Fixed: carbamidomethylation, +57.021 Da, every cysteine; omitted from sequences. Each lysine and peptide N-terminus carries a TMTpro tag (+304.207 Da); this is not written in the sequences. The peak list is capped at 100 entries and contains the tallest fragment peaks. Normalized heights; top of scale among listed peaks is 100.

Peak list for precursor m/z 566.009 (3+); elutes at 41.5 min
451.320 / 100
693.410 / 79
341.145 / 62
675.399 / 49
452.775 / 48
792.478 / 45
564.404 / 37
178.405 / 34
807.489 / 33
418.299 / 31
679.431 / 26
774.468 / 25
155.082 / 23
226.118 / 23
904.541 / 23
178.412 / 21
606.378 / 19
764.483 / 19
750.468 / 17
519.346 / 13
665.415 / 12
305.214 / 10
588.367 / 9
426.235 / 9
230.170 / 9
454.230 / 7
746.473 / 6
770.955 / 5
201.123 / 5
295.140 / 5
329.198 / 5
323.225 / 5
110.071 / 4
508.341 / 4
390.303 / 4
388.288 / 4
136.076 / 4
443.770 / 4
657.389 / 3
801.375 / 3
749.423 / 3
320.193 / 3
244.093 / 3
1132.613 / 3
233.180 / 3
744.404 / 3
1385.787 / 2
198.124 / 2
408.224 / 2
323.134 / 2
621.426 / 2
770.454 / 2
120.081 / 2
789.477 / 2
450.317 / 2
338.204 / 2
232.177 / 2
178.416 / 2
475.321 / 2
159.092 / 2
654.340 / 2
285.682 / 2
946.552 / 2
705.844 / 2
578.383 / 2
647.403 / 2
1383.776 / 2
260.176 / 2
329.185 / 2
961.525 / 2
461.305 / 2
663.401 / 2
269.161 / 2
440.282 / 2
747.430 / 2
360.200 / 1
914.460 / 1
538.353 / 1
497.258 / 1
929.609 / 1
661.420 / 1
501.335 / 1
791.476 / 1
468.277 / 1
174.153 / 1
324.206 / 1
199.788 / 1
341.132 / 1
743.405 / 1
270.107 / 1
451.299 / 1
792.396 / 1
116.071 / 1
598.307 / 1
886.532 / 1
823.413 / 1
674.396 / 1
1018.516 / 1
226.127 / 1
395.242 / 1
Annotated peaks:
155.082: int PG
226.118: int PGA
244.093: int GAD
305.214: tag ion
341.145: int PGAD
390.303: a(1)
395.242: y(5)-H2O++
418.299: b(1)
443.770: y(6)-H2O++
451.320: y(1)
452.775: y(6)++
454.230: int PGADI
501.335: b(2)-H2O
519.346: b(2)
564.404: y(2)
578.383: a(3)
588.367: b(3)-H2O
606.378: b(3)
661.420: y(3)-H2O
665.415: a(4)
675.399: b(4)-H2O
679.431: y(3)
693.410: b(4)
750.468: y(4)
764.483: a(5)
774.468: b(5)-H2O
789.477: y(5)-H2O
792.478: b(5)
807.489: y(5)
886.532: y(6)-H2O
904.541: y(6)
946.552: b(7)
1132.613: b(9)
Assignment: LTSSVPGADIK, probability 99%
Mods: only the fixed ones
Chemical formula: C63[13C]14H132N14[15N]4O23
Explained intensity: 78%
Bond coverage: 10 of 10
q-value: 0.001
Protein: IQ motif and SEC7 domain-containing protein 1 (IQSEC1, Q6DN90)
Residues: 827-837
Organism: Homo sapiens
Observed mass: 1695.005 Da
Stretches of unproven order: none
Further peaks fit a co-eluting peptide: EYGM(+15.99)IYLGK/3 at m/z 566.65, with y(2) 508.341, y(3) 621.426, b(3) 654.340, b(4) 801.375, b(5) 914.460

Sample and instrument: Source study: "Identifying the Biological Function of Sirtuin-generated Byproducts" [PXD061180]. The biological material was derived from Homo sapiens. Sample details: strain: HCT116; material: cell lysate; extract: soluble fraction after 48-58 °C heat gradient; multiplexed treatments: water control, O-acetyl-ADP-ribose, ADP-ribose, nicotinamide, NAD, AMP (1 mM each). Digestion was done with trypsin. Instrument: Orbitrap Fusion Lumos, HCD.